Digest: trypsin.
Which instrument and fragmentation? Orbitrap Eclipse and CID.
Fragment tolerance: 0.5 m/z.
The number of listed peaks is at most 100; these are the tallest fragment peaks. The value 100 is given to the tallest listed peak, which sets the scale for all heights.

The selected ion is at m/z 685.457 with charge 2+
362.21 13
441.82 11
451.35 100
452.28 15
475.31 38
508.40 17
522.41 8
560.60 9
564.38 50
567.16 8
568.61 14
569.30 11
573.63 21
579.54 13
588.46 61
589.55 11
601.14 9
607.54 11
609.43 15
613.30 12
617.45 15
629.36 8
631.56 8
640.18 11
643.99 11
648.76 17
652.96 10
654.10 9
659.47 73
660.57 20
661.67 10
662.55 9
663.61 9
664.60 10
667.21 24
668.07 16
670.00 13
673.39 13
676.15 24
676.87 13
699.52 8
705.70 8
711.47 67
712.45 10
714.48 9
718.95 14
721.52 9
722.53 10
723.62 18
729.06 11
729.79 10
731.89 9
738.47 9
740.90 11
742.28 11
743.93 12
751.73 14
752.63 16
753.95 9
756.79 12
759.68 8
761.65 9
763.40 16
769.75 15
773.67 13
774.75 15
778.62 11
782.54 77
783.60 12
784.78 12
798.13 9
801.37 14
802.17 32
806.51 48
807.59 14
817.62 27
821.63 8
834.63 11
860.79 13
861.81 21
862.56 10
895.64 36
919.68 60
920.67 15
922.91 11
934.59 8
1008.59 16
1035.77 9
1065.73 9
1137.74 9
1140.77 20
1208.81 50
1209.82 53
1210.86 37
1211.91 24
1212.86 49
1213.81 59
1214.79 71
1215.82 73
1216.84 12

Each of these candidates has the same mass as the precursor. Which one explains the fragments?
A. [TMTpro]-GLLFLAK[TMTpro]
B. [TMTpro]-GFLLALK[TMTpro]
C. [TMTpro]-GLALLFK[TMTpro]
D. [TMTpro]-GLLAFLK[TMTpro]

Choice D, [TMTpro]-GLLAFLK[TMTpro]. How many b and y ions match? 9 for A, 7 for B, 8 for C and 12 for D.

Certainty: 99%
Fragment ions: 451.35 is y1+, 782.54 is y4+, 659.47 is b4+, 711.47 is y3+, 588.46 is b3+, 919.68 is b6+, 564.38 is y2+, 806.51 is b5+, 475.31 is b2+, 895.64 is y5+, 660.57 is b4+ M+1, 920.67 is b6+ M+1, 452.28 is y1+ M+1, 807.59 is b5+ M+1, 362.21 is b1+, 783.60 is y4+ M+1, 589.55 is b3+ M+1, 712.45 is y3+ M+1